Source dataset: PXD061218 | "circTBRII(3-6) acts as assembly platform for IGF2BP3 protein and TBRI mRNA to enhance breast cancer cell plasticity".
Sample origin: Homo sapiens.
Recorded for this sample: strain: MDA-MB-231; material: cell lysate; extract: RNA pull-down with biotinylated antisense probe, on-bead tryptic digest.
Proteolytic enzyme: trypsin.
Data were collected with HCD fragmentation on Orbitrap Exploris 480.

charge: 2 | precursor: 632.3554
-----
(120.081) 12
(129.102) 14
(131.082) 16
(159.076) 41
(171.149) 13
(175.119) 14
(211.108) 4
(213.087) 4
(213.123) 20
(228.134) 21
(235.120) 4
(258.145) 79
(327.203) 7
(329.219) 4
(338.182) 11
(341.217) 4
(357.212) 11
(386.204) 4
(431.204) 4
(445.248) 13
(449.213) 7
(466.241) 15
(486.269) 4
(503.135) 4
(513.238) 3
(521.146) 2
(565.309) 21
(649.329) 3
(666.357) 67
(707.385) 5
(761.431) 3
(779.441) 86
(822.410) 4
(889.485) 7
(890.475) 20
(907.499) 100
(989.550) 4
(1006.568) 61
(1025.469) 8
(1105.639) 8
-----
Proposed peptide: SAVVQLTVQYR, confident, 99%
Mods: none | Monoisotopic mass: 1262.6983 Da | Share of listed intensity explained: 85% | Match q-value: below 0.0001 | Taxon: Homo sapiens | Precursor neutral mass: 1262.696 Da | Residues whose order the peaks leave open: S1-A2
Labelled peaks: 131.082: a2, 159.076: b2, 175.119: y1, 228.134: internal VQ, 258.145: b3, 327.203: internal VVQ, 329.219: a4, 338.182: y2, 341.217: internal VQL, 357.212: b4, 445.248: y7-H2O 2+, 449.213: y3-NH3, 466.241: y3, 565.309: y4, 649.329: y5-NH3, 666.357: y5, 761.431: y6-H2O, 779.441: y6, 889.485: y7-H2O, 890.475: y7-NH3, 907.499: y7, 989.550: y8-NH3, 1006.568: y8, 1105.639: y9